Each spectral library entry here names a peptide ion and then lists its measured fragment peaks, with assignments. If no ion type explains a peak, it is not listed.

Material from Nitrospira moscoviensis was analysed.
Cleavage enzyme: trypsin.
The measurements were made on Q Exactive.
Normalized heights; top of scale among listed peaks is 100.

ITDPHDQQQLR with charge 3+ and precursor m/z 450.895
101.071	17	imm(Q)
110.071	44	imm(H)
112.087	7	imm(R-NH3)
158.092	13	y1-NH3
175.119	40	y1
187.143	14	a2
197.128	7	b2-H2O
215.138	7	b2
288.202	7	y2
350.144	8	int DPH
416.258	7	y3
454.224	5	y7-NH3(2+)
462.734	100	y7(2+)
502.256	6	y8-H2O(2+)
502.750	7	y8-NH3(2+)
511.260	81	y8(2+)
544.318	49	y4
560.265	4	y9-NH3(2+)
655.348	5	y5-NH3
672.376	26	y5
770.374	4	y6-NH3
787.402	73	y6
924.456	12	y7
1021.503	4	y8
Assignment confidence: 99%

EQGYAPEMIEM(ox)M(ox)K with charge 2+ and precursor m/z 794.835
129.101	7	y1-H2O
130.085	5	y1-NH3
136.075	100	imm(Y)
147.111	7	y1
230.112	3	a2
230.149	4	y2-CH4SO
240.096	72	b2-H2O
241.079	10	b2-NH3
258.107	24	b2
276.136	3	y2-H2O
292.129	5	int GYA
294.147	6	y2
297.118	93	b3-H2O
315.128	18	b3
349.148	10	int QGY
358.142	23	int PEM
374.174	3	int EMI
377.185	18	y3-CH4SO
441.181	17	y3
450.197	7	a4
460.180	21	b4-H2O
471.227	10	int PEMI
478.192	3	b4
488.724	10	y8-CH4SO(2+)
506.225	22	y4-CH4SO
520.725	8	y8(2+)
531.218	8	b5-H2O
552.214	6	y4-H2O
570.224	18	y4
600.266	11	int PEMIE
619.309	11	y5-CH4SO
683.307	12	y5
747.301	5	int PEMIEM(ox)
750.349	17	y6-CH4SO
814.345	12	y6
879.392	6	y7-CH4SO
943.393	6	y7
976.441	74	y8-CH4SO
1040.438	32	y8
1047.479	22	y9-CH4SO
1111.477	10	y9
1267.569	9	y11-CH4SO
1331.576	4	y11
Assignment confidence: 99%

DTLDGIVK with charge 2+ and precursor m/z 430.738
72.081	27	imm(V)
74.061	9	imm(T)
84.081	26	imm(K-NH3)
86.097	100	imm(L/I)
88.039	17	a1
129.102	37	y1-H2O
130.086	20	y1-NH3
147.112	33	y1
189.086	36	a2
199.070	6	b2-H2O
217.081	14	b2
229.154	19	y2-NH3
246.180	18	y2
286.139	16	int LDG
385.206	5	int DGIV
416.282	10	y4
531.309	16	y5
644.392	10	y6
Assignment confidence: 99%

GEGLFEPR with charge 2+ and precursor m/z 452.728
70.066	55	imm(P)
84.045	4	imm(E-H2O)
86.097	100	imm(L/I)
102.055	6	imm(E)
112.087	5	imm(R-NH3)
120.080	9	imm(F)
158.092	8	y1-NH3
159.076	24	a2
175.118	26	y1
187.070	15	b2
244.092	8	b3
255.144	4	y2-NH3
272.170	23	y2
339.164	25	b4-H2O
401.213	2	y3
548.280	16	y4
718.379	7	y6
Assignment confidence: 85%

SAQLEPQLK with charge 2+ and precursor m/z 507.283
84.045	18	imm(E-H2O)
84.081	14	imm(K-NH3)
86.097	100	imm(L/I)
101.071	46	imm(Q)
102.055	11	imm(E)
129.101	17	y1-H2O
130.086	6	y1-NH3
131.081	37	a2
147.112	10	y1
159.075	23	b2
242.185	3	y2-H2O
260.196	8	y2
287.133	8	b3
339.200	9	int PQL
419.243	15	y7-H2O(2+)
485.306	38	y4
596.337	7	y5-H2O
614.343	4	y5
727.432	7	y6
Assignment confidence: 99%

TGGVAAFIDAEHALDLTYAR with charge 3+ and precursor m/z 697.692
157.098	11	int GV
159.077	52	b2
171.113	5	int VA
175.120	22	y1
187.072	25	int DA
191.118	9	int AF-CO
197.129	11	int LT-H2O
198.087	7	b3-H2O
201.124	8	int ID-CO
207.113	10	int YA-CO
209.104	9	int HA
214.119	9	int GGV
215.139	5	int LT
216.098	100	b3
219.113	11	int AF
228.135	11	int GVA
229.117	12	int ID
233.165	15	int FI-CO
235.108	7	int YA
242.150	5	int VAA
246.156	6	y2
261.161	6	int FI
285.157	5	int GGVA
287.172	46	a4
290.151	20	int AAF
297.156	7	b4-H2O
299.172	5	int GVAA
300.156	6	int IDA
315.168	11	b4
338.146	7	int AEH
358.212	7	a5
368.196	9	b5-H2O
376.188	11	int FID
386.206	7	b5
409.224	6	y3
439.233	6	b6-H2O
510.269	13	y4
530.284	20	y9(2+)
623.354	43	y5
630.322	6	y11(2+)
687.838	12	y12(2+)
738.380	31	y6
744.383	9	y13(2+)
817.920	9	y14(2+)
851.465	33	y7
853.440	10	y15(2+)
922.500	51	y8
1059.557	38	y9
1188.610	14	y10
1259.633	14	y11
1374.664	30	y12
1487.754	7	y13
Assignment confidence: 99%